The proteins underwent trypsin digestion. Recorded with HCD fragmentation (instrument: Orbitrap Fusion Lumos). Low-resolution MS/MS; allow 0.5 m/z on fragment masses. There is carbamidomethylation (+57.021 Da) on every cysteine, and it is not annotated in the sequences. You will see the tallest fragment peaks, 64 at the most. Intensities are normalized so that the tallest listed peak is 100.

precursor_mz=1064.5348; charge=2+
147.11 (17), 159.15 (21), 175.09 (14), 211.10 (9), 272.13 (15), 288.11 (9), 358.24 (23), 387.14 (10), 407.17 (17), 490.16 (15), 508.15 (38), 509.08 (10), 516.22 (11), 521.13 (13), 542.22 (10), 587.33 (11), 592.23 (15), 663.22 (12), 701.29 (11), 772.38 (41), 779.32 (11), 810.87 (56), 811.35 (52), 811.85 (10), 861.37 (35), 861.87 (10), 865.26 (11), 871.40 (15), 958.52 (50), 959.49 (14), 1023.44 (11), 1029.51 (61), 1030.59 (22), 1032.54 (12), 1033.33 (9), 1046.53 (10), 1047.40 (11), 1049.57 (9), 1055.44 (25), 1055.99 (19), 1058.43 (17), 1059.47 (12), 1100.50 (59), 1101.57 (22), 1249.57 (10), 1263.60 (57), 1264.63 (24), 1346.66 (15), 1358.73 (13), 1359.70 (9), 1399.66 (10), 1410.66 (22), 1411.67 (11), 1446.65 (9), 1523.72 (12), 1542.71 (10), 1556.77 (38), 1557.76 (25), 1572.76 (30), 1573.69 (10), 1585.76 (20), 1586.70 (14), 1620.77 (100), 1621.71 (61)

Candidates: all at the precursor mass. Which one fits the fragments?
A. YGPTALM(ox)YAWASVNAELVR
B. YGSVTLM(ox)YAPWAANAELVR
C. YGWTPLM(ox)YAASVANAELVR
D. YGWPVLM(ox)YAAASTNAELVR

Result: C, YGWTPLM(ox)YAASVANAELVR. Matched b and y ions per candidate: 7 for A, 12 for B, 19 for C and 7 for D.

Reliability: firm, 99%
Explained peaks:
mz,ion
159.15,imm. W
175.09,y1+
387.14,y3+
407.17,b3+
490.16,b4-H2O+
508.15,b4+
509.08,b4+ iso1
516.22,y4+
587.33,y5+
701.29,y6+
772.38,y7+
810.87,y15++
861.37,y16++
865.26,b7+
871.40,y8+
958.52,y9+
959.49,y9+ iso1
1029.51,y10+
1030.59,y10+ iso1
1055.44,prec-H2O++
1100.50,y11+
1101.57,y11+ iso1
1263.60,y12+
1264.63,y12+ iso1
1399.66,a13+
1410.66,y13+
1411.67,y13+ iso1
1523.72,y14+
1620.77,y15+
1621.71,y15+ iso1